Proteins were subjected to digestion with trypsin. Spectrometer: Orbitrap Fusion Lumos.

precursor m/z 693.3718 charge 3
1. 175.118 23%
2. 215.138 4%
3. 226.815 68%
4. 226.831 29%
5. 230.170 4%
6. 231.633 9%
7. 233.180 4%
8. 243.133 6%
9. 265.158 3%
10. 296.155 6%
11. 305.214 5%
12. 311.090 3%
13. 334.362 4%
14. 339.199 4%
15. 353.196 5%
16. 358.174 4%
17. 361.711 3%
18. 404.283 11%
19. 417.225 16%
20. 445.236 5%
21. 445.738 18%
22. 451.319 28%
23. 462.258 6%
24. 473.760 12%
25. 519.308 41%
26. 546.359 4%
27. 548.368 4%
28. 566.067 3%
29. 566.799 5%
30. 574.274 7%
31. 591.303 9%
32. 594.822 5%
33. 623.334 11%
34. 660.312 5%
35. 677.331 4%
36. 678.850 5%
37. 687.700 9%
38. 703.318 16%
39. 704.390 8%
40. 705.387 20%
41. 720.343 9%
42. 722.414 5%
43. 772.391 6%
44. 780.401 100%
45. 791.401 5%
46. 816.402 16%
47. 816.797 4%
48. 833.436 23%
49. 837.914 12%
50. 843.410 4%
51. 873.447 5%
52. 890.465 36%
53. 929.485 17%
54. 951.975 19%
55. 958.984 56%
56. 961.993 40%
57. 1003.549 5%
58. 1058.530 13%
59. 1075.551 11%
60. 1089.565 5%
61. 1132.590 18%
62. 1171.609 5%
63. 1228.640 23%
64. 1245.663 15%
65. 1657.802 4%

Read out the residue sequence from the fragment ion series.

With a charge of 3+, the precursor at m/z 693.3718 amounts to 2077.094 Da as a neutral molecule.

y ladder (C-terminus first), start = water + proton (19.018):
y1 175.118: +156.100 = R
y3 462.258: +287.140 = a mass that would fit M + R, or T + W
y4 591.303: +129.045 = E
y5 720.343: +129.040 = E
y? 1075.551: +355.208 = a gap (residues unknown)
Gap between the last y ion and the whole peptide (MH+): 1002.55 = a gap (residues unknown)

b series, read from the N-terminus, starting from a proton (1.007):
b1 404.283: +403.276 = V with the terminal +304.21
b2 519.308: +115.025 = D
b3 705.387: +186.079 = W
b5 890.465: +185.078 = a mass that would fit A + N, or G + Q
b6 1003.549: +113.084 = L/I
b7 1132.590: +129.041 = E

The complement of y 720.343 lies 226.18 from b 1132.590: a gap consistent with L/I + L/I

So far the sequence reads (tmtpro)-VDW<185.078>LE<226.18>EE<287.140>R, with masses in place of the unread parts. Read L as L or I.

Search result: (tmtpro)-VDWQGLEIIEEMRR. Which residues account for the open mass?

185.078 Da is QG, whose residues add up to 185.080.
226.18 Da is II, whose residues add up to 226.168.
287.140 Da is MR, whose residues add up to 287.142.
Peptide mass: 2077.095 Da (calculated).

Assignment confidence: 99%
Matched peaks:
175.118,y(1)
215.138,int. LE-28
231.633,y(3)^2
243.133,int. LE
296.155,y(4)^2
305.214,tag ion
404.283,b(1)
445.236,y(3)-17
462.258,y(3)
473.760,y(7)^2
519.308,b(2)
574.274,y(4)-17
591.303,y(4)
594.822,y(9)^2
623.334,y(10)^2
678.850,y(11)-17^2
687.700,precursor-17^3
703.318,y(5)-17
705.387,b(3)
720.343,y(5)
780.401,y(12)^2
816.402,y(6)-17
837.914,y(13)^2
873.447,b(5)-17
890.465,b(5)
929.485,y(7)-17
1003.549,b(6)
1058.530,y(8)-17
1075.551,y(8)
1132.590,b(7)
1171.609,y(9)-17
1228.640,b(8)-17
1657.802,y(13)-17